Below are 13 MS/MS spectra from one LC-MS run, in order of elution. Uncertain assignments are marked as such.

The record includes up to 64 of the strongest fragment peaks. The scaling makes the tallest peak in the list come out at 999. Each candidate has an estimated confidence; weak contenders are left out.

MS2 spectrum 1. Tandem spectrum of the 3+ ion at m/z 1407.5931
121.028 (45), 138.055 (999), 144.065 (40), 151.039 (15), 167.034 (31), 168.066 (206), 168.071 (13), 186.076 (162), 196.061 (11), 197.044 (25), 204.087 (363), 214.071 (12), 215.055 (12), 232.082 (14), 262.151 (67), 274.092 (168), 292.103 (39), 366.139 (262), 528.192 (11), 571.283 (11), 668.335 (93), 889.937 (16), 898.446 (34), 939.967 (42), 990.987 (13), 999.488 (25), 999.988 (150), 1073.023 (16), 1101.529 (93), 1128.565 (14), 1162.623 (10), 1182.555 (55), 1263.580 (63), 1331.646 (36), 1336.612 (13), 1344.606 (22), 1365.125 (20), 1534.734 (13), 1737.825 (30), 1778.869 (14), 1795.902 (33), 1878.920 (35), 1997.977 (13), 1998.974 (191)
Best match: (+304.21)-FEN(+2424.87)QTGFPPPDSR (fairly high)
Fragment ions:
262.151: y2
571.283: y5
668.335: y6
1101.529: y10
1344.606: y12
1128.565: b7
1534.734: b11
138.055: HexNAc fragment oxonium
144.065: HexNAc fragment oxonium
168.066: HexNAc-2H2O oxonium
186.076: HexNAc-H2O oxonium
204.087: HexNAc oxonium
274.092: NeuAc-H2O oxonium
292.103: NeuAc oxonium
366.139: HexHexNAc oxonium
528.192: Hex2HexNAc oxonium
898.446: Y0^2+
999.988: Y1^2+
1073.023: Y1+Fuc^2+
1182.555: Y3^2+
1263.580: Y4^2+
1795.902: Y0
1998.974: Y1

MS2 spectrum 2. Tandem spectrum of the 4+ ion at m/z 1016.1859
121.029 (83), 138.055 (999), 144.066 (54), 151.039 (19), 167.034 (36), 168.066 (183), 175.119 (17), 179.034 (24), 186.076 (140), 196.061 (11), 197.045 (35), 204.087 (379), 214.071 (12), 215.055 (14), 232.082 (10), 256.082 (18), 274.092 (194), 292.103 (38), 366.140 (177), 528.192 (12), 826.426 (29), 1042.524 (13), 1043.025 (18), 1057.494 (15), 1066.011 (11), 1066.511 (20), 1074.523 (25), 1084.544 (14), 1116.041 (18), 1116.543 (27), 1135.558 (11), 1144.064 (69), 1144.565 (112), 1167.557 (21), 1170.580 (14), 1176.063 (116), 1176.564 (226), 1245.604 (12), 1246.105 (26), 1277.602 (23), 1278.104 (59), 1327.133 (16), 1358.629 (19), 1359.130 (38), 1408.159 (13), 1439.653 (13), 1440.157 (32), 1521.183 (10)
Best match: (+304.21)-GTFTDC(+57.02)ALAN(+1913.68)M(+15.99)TEQIR (fairly high)
Fragment ions:
175.119: y1
826.426: b5
1057.494: b7
1170.580: b8
1074.523: y9-17
1144.565: y10-18
138.055: HexNAc fragment oxonium
144.066: HexNAc fragment oxonium
168.066: HexNAc-2H2O oxonium
186.076: HexNAc-H2O oxonium
204.087: HexNAc oxonium
274.092: NeuAc-H2O oxonium
292.103: NeuAc oxonium
366.140: HexHexNAc oxonium
528.192: Hex2HexNAc oxonium
1176.063: Y1^2+
1277.602: Y2^2+
1358.629: Y3^2+
1439.653: Y4^2+
1176.564: Y1^2+ M+1
1278.104: Y2^2+ M+1
1359.130: Y3^2+ M+1
1440.157: Y4^2+ M+1

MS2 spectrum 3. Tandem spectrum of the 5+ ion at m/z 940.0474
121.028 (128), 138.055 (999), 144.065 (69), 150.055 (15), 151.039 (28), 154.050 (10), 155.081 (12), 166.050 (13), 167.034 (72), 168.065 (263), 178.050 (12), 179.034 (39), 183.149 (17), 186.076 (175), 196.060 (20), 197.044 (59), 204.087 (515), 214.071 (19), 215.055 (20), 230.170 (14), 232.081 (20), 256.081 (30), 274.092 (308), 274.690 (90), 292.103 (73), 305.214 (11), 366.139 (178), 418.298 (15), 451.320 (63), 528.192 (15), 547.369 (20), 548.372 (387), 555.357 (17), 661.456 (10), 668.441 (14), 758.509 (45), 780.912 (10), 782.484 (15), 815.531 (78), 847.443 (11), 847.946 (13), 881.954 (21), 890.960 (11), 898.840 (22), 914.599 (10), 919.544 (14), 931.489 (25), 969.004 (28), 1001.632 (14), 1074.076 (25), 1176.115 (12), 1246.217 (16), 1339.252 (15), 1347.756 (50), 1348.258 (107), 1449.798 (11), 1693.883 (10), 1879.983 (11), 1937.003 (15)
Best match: (+304.21)-LHINHNN(+2204.77)LTESVGPLPK(+304.21) (fairly high)
Fragment ions:
451.320: y1
548.372: y2
274.690: y2^2+
661.456: y3
758.509: y4
815.531: y5
914.599: y6
1001.632: y7
418.298: b1
555.357: b2
668.441: b3
782.484: b4
919.544: b5
780.912: b11-17^2+
138.055: HexNAc fragment oxonium
144.065: HexNAc fragment oxonium
168.065: HexNAc-2H2O oxonium
186.076: HexNAc-H2O oxonium
204.087: HexNAc oxonium
274.092: NeuAc-H2O oxonium
292.103: NeuAc oxonium
366.139: HexHexNAc oxonium
528.192: Hex2HexNAc oxonium
898.840: Y1^3+
1246.217: Y0^2+
1347.756: Y1^2+
155.081: GP internal
305.214: intact tag
1348.258: Y1^2+ M+1

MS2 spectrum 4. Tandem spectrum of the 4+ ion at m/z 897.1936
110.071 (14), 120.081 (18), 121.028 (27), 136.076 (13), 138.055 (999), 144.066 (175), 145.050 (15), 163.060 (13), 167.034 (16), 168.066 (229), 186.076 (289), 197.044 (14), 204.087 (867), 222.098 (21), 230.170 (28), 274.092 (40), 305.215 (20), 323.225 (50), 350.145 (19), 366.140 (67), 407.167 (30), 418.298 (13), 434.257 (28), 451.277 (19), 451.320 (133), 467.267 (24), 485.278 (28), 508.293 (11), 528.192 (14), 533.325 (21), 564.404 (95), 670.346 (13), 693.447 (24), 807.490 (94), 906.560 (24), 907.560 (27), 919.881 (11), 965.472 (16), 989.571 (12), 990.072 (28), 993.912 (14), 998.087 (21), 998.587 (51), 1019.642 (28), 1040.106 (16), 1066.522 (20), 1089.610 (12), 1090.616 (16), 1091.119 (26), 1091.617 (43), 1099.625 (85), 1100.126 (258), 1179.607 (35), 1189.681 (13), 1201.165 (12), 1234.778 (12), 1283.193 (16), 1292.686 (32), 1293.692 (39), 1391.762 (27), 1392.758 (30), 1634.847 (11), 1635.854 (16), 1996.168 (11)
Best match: (+304.21)-EVNDTLLVNELK(+304.21) with an N-glycan of about 1591 Da, composition not settled (fairly high)
Fragment ions:
451.320: y1
564.404: y2
693.447: y3
807.490: y4
906.560: y5
1019.642: y6
434.257: b1
533.325: b2
1089.610: b7
138.055: HexNAc fragment oxonium
144.066: HexNAc fragment oxonium
168.066: HexNAc-2H2O oxonium
186.076: HexNAc-H2O oxonium
204.087: HexNAc oxonium
366.140: HexHexNAc oxonium
528.192: Hex2HexNAc oxonium
998.087: Y0^2+
1099.625: Y1^2+
1201.165: Y2^2+
305.215: intact tag
907.560: y5 M+1
1090.616: b7 M+1

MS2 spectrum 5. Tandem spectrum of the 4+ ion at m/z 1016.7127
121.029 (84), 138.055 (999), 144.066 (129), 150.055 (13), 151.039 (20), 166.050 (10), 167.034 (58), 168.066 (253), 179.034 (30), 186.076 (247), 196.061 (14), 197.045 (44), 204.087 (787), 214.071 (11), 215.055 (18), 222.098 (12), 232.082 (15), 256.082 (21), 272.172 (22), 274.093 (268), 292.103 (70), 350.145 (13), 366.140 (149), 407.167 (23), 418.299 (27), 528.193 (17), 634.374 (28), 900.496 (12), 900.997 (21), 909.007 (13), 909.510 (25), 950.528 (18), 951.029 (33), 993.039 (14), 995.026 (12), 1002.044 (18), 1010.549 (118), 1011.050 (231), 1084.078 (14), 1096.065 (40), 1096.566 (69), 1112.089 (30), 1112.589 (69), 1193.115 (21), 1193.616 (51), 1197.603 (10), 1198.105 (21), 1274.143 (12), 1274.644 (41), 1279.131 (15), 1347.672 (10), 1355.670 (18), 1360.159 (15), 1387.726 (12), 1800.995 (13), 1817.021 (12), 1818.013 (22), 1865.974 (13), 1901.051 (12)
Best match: (+304.21)-ITDIEN(+2245.80)GSLANIPR selected as M+1 (fairly high)
Fragment ions:
272.172: y2
418.299: b1
634.374: b3
138.055: HexNAc fragment oxonium
144.066: HexNAc fragment oxonium
168.066: HexNAc-2H2O oxonium
186.076: HexNAc-H2O oxonium
204.087: HexNAc oxonium
274.093: NeuAc-H2O oxonium
292.103: NeuAc oxonium
366.140: HexHexNAc oxonium
528.193: Hex2HexNAc oxonium
909.007: Y0^2+
1010.549: Y1^2+
1112.089: Y2^2+
1193.115: Y3^2+
1274.143: Y4^2+
1817.021: Y0
909.510: Y0^2+ M+1
1011.050: Y1^2+ M+1
1112.589: Y2^2+ M+1
1193.616: Y3^2+ M+1
1274.644: Y4^2+ M+1
1818.013: Y0 M+1

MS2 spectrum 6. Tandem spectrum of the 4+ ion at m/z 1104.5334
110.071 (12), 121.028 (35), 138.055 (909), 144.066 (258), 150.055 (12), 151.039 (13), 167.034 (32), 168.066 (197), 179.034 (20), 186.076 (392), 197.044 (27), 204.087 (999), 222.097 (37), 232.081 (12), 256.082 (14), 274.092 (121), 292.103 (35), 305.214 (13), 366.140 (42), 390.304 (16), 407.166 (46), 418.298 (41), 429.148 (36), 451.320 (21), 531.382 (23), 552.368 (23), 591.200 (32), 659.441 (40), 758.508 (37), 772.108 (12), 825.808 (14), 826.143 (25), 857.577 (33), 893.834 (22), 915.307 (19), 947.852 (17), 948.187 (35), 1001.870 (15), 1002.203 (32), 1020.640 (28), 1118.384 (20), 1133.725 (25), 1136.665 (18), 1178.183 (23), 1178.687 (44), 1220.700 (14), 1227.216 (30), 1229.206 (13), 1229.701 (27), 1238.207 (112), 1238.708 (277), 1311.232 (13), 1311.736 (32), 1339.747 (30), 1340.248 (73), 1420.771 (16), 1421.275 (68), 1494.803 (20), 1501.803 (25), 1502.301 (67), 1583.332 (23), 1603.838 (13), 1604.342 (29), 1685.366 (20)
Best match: unknown

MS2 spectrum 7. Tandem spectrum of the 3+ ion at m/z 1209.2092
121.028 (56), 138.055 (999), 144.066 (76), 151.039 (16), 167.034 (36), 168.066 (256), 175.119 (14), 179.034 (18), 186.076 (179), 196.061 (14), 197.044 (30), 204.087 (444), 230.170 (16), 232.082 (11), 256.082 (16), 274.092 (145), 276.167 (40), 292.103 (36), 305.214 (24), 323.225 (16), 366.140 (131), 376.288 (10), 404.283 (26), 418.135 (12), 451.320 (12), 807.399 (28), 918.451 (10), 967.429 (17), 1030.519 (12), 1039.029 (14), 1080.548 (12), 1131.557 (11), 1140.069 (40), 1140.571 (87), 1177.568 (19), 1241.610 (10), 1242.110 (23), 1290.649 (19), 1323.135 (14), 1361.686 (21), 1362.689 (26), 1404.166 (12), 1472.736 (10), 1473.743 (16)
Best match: (+304.21)-VC(+57.02)QDC(+57.02)PLLAPLN(+1548.54)DTR selected as M+1 (fairly high)
Fragment ions:
175.119: y1
276.167: y2
404.283: b1
807.399: b4
967.429: b5
1177.568: b7
1290.649: b8
1361.686: b9
376.288: a1
138.055: HexNAc fragment oxonium
144.066: HexNAc fragment oxonium
168.066: HexNAc-2H2O oxonium
186.076: HexNAc-H2O oxonium
204.087: HexNAc oxonium
274.092: NeuAc-H2O oxonium
292.103: NeuAc oxonium
366.140: HexHexNAc oxonium
1140.069: Y1^2+
1241.610: Y2^2+
305.214: intact tag
1140.571: Y1^2+ M+1
1242.110: Y2^2+ M+1
1362.689: b9 M+1

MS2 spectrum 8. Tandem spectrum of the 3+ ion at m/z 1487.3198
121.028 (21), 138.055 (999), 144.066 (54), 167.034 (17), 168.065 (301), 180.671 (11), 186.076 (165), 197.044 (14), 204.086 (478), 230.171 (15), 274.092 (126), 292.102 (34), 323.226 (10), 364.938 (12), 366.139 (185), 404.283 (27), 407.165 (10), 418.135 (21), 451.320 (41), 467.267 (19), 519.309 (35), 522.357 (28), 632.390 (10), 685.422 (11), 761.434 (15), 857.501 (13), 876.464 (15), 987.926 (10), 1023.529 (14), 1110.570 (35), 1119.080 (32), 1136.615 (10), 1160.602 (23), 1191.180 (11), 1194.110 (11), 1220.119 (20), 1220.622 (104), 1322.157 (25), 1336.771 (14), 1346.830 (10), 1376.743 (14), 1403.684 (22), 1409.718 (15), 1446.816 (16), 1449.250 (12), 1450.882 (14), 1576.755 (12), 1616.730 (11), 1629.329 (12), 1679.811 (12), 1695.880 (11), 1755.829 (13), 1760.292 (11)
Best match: (+304.21)-VDLEDFENNTAYAK(+304.21), glycosylated (about 2223 Da of glycan, composition uncertain) (fairly high)
Fragment ions:
451.320: y1
522.357: y2
685.422: y3
857.501: y5
404.283: b1
519.309: b2
632.390: b3
761.434: b4
876.464: b5
1023.529: b6
138.055: HexNAc fragment oxonium
144.066: HexNAc fragment oxonium
168.065: HexNAc-2H2O oxonium
186.076: HexNAc-H2O oxonium
204.086: HexNAc oxonium
366.139: HexHexNAc oxonium
1119.080: Y0^2+
1220.622: Y1^2+
1322.157: Y2^2+

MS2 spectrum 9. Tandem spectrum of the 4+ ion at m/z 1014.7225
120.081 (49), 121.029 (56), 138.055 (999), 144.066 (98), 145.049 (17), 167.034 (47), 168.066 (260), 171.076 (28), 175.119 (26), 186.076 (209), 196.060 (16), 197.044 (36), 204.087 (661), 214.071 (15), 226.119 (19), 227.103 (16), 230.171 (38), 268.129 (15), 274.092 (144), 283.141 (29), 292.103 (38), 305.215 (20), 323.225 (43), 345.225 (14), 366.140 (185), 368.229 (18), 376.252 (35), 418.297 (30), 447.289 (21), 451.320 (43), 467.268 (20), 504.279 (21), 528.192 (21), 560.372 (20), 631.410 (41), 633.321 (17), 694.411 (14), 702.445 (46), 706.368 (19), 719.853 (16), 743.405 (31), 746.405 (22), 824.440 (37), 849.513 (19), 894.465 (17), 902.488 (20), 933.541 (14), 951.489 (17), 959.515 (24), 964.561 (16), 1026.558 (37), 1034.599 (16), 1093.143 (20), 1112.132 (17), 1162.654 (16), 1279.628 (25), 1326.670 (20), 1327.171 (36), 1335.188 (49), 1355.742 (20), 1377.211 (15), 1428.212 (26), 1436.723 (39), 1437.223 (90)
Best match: (+304.21)-AALAAFNAQNN(+1386.49)GSNFQLEEISR (fairly high)
Fragment ions:
175.119: y1
504.279: y4
633.321: y5
746.405: y6
1279.628: y11
376.252: b1
447.289: b2
560.372: b3
631.410: b4
702.445: b5
849.513: b6
1034.599: b8
1162.654: b9
138.055: HexNAc fragment oxonium
144.066: HexNAc fragment oxonium
168.066: HexNAc-2H2O oxonium
186.076: HexNAc-H2O oxonium
204.087: HexNAc oxonium
274.092: NeuAc-H2O oxonium
292.103: NeuAc oxonium
366.140: HexHexNAc oxonium
528.192: Hex2HexNAc oxonium
1335.188: Y0^2+
1436.723: Y1^2+
120.081: imm(F)
305.215: intact tag
1437.223: Y1^2+ M+1

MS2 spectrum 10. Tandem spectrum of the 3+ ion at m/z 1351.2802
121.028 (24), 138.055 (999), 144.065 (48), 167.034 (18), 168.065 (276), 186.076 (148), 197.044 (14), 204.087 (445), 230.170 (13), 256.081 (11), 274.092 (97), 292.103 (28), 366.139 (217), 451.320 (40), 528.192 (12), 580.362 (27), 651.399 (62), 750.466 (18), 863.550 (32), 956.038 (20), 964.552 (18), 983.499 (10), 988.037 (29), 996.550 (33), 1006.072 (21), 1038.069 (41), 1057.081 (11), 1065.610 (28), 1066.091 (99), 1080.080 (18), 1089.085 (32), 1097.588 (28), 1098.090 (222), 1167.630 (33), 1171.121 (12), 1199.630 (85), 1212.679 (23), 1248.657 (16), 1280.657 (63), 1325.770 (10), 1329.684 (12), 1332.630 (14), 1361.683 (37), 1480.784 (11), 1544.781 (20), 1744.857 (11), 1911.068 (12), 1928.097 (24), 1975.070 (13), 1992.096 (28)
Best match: (+304.21)-N(+2059.73)M(+15.99)TLFSDLVAEK(+304.21) (fairly high)
Fragment ions:
451.320: y1
580.362: y2
651.399: y3
750.466: y4
863.550: y5
1065.610: y7
1212.679: y8
1325.770: y9
138.055: HexNAc fragment oxonium
144.065: HexNAc fragment oxonium
168.065: HexNAc-2H2O oxonium
186.076: HexNAc-H2O oxonium
204.087: HexNAc oxonium
274.092: NeuAc-H2O oxonium
292.103: NeuAc oxonium
366.139: HexHexNAc oxonium
528.192: Hex2HexNAc oxonium
996.550: Y0^2+
1098.090: Y1^2+
1171.121: Y1+Fuc^2+
1199.630: Y2^2+
1280.657: Y3^2+
1361.683: Y4^2+
1992.096: Y0

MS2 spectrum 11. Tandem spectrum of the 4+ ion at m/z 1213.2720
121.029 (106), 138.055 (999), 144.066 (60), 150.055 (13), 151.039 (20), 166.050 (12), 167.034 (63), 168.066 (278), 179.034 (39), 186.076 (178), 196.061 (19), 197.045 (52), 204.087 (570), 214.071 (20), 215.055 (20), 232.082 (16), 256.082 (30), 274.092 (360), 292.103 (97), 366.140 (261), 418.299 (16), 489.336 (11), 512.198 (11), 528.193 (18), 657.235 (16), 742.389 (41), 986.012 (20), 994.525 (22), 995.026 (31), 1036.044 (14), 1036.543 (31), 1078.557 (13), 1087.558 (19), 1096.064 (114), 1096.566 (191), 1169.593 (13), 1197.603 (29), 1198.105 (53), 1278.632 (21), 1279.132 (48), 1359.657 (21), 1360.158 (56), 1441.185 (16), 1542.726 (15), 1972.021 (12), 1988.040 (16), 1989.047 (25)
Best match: (+304.21)-LANLTQGEDQYYLR, glycosylated (about 2862 Da of glycan, composition uncertain) (fairly high)
Fragment ions:
742.389: y5
418.299: b1
489.336: b2
138.055: HexNAc fragment oxonium
144.066: HexNAc fragment oxonium
168.066: HexNAc-2H2O oxonium
186.076: HexNAc-H2O oxonium
204.087: HexNAc oxonium
274.092: NeuAc-H2O oxonium
292.103: NeuAc oxonium
366.140: HexHexNAc oxonium
512.198: HexHexNAcFuc oxonium
528.193: Hex2HexNAc oxonium
657.235: HexHexNAcNeuAc oxonium
994.525: Y0^2+
1096.064: Y1^2+
1197.603: Y2^2+
1278.632: Y3^2+
1359.657: Y4^2+
1988.040: Y0
995.026: Y0^2+ M+1
1096.566: Y1^2+ M+1
1198.105: Y2^2+ M+1
1279.132: Y3^2+ M+1
1360.158: Y4^2+ M+1
1989.047: Y0 M+1

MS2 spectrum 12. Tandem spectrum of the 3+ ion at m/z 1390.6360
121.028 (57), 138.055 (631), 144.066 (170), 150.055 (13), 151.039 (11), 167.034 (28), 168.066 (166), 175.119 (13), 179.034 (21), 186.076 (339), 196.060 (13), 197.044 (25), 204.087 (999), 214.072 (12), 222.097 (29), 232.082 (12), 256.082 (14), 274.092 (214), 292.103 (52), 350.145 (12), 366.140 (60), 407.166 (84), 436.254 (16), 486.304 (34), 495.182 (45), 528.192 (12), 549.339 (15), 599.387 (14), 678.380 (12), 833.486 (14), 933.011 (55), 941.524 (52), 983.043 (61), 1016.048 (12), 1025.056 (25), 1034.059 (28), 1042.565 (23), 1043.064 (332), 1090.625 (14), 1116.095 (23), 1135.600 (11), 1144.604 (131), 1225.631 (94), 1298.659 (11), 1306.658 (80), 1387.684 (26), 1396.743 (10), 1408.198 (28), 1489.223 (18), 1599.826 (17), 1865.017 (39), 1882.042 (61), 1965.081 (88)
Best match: (+304.21)-MIENGSLSFLPTLR plus an N-glycan near 2288 Da; its composition is open (fairly high)
Fragment ions:
175.119: y1
486.304: y4
599.387: y5
833.486: y7
1090.625: y10
436.254: b1
549.339: b2
678.380: b3
1396.743: b10
138.055: HexNAc fragment oxonium
144.066: HexNAc fragment oxonium
168.066: HexNAc-2H2O oxonium
186.076: HexNAc-H2O oxonium
204.087: HexNAc oxonium
274.092: NeuAc-H2O oxonium
292.103: NeuAc oxonium
366.140: HexHexNAc oxonium
528.192: Hex2HexNAc oxonium
941.524: Y0^2+
1043.064: Y1^2+
1116.095: Y1+Fuc^2+
1144.604: Y2^2+
1225.631: Y3^2+
1306.658: Y4^2+
1387.684: Y5^2+
1882.042: Y0

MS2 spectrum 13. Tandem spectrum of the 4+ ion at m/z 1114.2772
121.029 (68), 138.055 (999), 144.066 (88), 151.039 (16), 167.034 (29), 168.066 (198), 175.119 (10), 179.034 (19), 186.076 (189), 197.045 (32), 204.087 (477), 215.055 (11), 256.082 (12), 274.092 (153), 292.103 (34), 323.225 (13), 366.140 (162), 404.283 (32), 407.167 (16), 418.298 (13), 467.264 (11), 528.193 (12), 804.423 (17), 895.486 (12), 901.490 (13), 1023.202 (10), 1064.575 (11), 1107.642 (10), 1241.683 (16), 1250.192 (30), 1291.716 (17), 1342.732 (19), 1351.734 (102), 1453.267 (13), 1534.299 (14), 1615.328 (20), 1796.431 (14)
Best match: (+304.21)-LGSFEGLVN(+1954.70)LTFIHLQHNR (fairly high)
Fragment ions:
175.119: y1
804.423: y6
1064.575: y8
418.298: b1
895.486: b6
1107.642: b8
138.055: HexNAc fragment oxonium
144.066: HexNAc fragment oxonium
168.066: HexNAc-2H2O oxonium
186.076: HexNAc-H2O oxonium
204.087: HexNAc oxonium
274.092: NeuAc-H2O oxonium
292.103: NeuAc oxonium
366.140: HexHexNAc oxonium
528.193: Hex2HexNAc oxonium
901.490: Y1^3+
1023.202: Y3^3+
1250.192: Y0^2+
1351.734: Y1^2+
1453.267: Y2^2+
1534.299: Y3^2+
1615.328: Y4^2+

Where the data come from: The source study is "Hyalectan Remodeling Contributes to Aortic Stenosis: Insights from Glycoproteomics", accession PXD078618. Organism of origin: Homo sapiens. Glycoproteomic profiling of human aortic valve leaflets to study extracellular matrix and proteoglycan (hyalectan) remodeling in calcific aortic valve disease. Control valves from transplant donors were compared with noncalcified and calcified regions of diseased valves, multiplexed by TMTpro labelling with a pooled reference channel. Sample details: material: aortic valve leaflet; extract: guanidine HCl extract, glycopeptide enriched (HILIC-Z); multiplexed groups: control valve, noncalcified and calcified regions of diseased valve, pooled reference. Protease used: trypsin. The measurements used Orbitrap Ascend as the mass spectrometer and HCD for fragmentation.